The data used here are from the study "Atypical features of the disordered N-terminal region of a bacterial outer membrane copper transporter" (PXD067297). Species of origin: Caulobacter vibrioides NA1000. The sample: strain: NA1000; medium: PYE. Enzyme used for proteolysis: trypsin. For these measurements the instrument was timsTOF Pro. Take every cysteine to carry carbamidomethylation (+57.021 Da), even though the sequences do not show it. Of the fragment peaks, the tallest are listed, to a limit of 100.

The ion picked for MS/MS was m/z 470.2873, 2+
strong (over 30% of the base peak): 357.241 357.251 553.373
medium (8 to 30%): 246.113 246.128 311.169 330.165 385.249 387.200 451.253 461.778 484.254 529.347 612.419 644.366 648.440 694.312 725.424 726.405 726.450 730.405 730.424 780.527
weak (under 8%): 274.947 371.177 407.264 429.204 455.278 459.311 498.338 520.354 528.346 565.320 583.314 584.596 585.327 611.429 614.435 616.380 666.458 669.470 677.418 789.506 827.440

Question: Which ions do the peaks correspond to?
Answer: 357.251 is y3; 553.373 is y5; 666.458 is y6; 484.254 is b4; 565.320 is b5-H2O; 246.128 is a2; 461.778 is parent-NH3++; 407.264 is internal-LPVP

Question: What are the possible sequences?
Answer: {"CILPVPLK": "98%"}
Looks chimeric with: TIDLIIPR, charge 2, m/z 470.80; its peaks: 330.165 is b3; 498.338 is y4; 611.429 is y5; 726.450 is y6